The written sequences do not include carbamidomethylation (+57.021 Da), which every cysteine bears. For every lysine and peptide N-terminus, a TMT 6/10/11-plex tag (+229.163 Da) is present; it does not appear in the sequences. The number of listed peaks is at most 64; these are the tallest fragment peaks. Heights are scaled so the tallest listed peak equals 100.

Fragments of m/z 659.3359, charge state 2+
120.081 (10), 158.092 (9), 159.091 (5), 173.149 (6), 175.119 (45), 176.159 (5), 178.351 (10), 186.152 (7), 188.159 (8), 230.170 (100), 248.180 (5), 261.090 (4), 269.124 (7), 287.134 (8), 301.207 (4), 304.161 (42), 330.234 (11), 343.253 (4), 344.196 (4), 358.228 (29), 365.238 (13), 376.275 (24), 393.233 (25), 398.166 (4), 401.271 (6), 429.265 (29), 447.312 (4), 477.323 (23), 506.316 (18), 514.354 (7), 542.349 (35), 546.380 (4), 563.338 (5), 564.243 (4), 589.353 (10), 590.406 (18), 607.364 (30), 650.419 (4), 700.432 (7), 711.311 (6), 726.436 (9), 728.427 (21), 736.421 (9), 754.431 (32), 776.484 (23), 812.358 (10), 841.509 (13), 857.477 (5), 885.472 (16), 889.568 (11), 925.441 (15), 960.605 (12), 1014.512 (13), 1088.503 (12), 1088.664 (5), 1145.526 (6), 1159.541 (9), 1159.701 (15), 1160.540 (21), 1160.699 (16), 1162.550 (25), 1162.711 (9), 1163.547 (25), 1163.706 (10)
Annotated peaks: 175.119: y1 +R, 304.161: y2 +E, 564.243: y4 +ME, 711.311: y5 +F, 812.358: y6 +T, 925.441: y7 +L, 393.233: b1 +Y, 506.316: b2 +L, 607.364: b3 +T, 754.431: b4 +F, 885.472: b5 +M, 1014.512: b6 +E, 158.092: y1-NH3, 287.134: y2-NH3, 398.166: y6-NH3++, 589.353: b3-H2O, 736.421: b4-H2O, 365.238: a1, 726.436: a4, 857.477: a5, 120.081: immonium F, 230.170: cleaved tag
Candidates:
1) YLTFMEER - firm
PTMs: only the fixed ones | Chemical formula: C57[13C]4H93N12[15N]O17S | Calculated mass: 1316.6638 Da | Cleavages seen: 7 of 7 | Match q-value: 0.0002 | Residues the ladder does not order: none
Probable co-eluting peptide: QALWLTK (2+), giving 376.275: y1, 429.265: b2, 477.323: y2, 542.349: b3, 590.406: y3, 728.427: b4, 776.484: y4, 841.509: b5, 889.568: y5, 960.605: y6

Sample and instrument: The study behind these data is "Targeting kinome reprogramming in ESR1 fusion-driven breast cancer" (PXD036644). The study covers Homo sapiens and Mus musculus. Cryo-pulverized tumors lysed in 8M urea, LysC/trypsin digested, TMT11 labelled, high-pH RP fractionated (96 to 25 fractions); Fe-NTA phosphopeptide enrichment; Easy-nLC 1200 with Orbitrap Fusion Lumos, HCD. The sample: material: patient-derived xenograft tumor; clinical group: ER-positive breast cancer; fraction: 04. Protein cleavage by trypsin. Fragmentation technique: HCD.